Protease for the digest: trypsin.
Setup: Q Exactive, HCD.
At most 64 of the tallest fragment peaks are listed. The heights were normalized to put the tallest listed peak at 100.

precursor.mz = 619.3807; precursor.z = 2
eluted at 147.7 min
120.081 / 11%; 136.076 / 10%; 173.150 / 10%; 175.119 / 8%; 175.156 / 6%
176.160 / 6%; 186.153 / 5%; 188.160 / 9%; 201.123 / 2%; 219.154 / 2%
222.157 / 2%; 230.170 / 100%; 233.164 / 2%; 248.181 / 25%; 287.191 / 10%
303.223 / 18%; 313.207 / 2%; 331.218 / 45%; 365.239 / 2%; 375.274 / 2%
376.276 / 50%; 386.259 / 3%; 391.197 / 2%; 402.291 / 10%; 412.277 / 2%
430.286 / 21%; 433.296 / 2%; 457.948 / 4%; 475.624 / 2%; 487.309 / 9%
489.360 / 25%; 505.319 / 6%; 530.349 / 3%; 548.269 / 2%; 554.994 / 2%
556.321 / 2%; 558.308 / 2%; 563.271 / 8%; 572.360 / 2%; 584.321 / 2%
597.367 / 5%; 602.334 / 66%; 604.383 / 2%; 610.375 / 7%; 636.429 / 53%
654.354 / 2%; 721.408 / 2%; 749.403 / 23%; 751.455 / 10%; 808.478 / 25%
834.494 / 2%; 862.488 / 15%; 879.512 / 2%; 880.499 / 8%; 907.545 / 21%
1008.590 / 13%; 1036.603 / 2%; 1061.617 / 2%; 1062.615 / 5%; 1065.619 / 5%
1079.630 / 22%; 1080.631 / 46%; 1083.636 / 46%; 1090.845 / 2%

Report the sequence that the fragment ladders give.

Charge 2+ and m/z 619.3807 put the neutral mass of the precursor at 1236.747 Da.

The y series goes from the C-terminus, and its starting value is water plus a proton (19.018):
y1 376.276: +357.258 = K(+229.16)
y2 489.360: +113.084 = L/I
y3 636.429: +147.069 = F
y4 751.455: +115.026 = D
y5 808.478: +57.023 = G
y6 907.545: +99.067 = V
From the end of the y ladder to the whole peptide (MH+): 330.21 = T with the terminal +229.16

Stepping through the b ions from the N-terminus, beginning from a proton (1.007):
b1 331.218: +330.211 = T with the terminal +229.16
b2 430.286: +99.068 = V
b3 487.309: +57.023 = G
b4 602.334: +115.025 = D
b5 749.403: +147.069 = F
b6 862.488: +113.085 = L/I
MH+ less water exceeds the last b ion by 357.26, corresponding to K(+229.16)

Sequence matched: [TMT6plex]-TVGDFLK[TMT6plex] (theoretical mass 1236.748 Da). These steps cannot tell L from I.

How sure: 0.99
Fragment annotation: 376.28 [y1], 489.36 [y2], 636.43 [y3], 751.46 [y4], 808.48 [y5], 907.55 [y6], 331.22 [b1], 430.29 [b2], 487.31 [b3], 602.33 [b4], 749.40 [b5], 862.49 [b6], 412.28 [b2-H2O], 584.32 [b4-H2O], 303.22 [a1], 402.29 [a2], 721.41 [a5], 834.49 [a6], 610.38 [parent-H2O++], 120.08 [imm F], 230.17 [intact tag]